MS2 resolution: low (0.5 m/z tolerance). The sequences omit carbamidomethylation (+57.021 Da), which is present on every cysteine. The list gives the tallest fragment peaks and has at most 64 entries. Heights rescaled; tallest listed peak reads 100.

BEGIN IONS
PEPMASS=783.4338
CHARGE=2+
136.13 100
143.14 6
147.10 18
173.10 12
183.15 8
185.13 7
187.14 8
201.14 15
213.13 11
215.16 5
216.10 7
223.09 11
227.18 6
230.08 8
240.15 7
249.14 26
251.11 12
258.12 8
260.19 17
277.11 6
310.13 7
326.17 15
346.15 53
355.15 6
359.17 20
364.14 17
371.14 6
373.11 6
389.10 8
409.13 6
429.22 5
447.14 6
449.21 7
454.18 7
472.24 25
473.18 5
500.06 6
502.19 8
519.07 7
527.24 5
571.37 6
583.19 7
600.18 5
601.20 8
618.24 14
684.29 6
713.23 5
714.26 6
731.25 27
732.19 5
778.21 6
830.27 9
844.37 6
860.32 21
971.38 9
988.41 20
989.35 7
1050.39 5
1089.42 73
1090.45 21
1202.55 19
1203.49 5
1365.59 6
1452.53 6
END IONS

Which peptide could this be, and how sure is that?
ISYITQECVIVIK (confidence 99%)

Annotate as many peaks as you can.
136.13 imm(Y), 147.10 y_1, 173.10 a_2, 183.15 b_2-H2O, 201.14 b_2, 260.19 y_2, 346.15 b_3-H2O, 359.17 y_3, 364.14 b_3, 449.21 a_4, 454.18 y_4-H2O, 472.24 y_4, 473.18 y_4 isotope, 571.37 y_5, 714.26 y_6-NH3, 731.25 y_6, 732.19 y_6 isotope, 860.32 y_7, 971.38 y_8-NH3, 988.41 y_8, 989.35 y_8 isotope, 1089.42 y_9, 1090.45 y_9 isotope, 1202.55 y_10, 1203.49 y_10 isotope, 1365.59 y_11, 1452.53 y_12

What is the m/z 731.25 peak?
The peak at m/z 731.25 is the ion y_6, which here means the last 6 residues (CVIVIK), charge 1+.

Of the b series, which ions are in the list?
b2 and b3.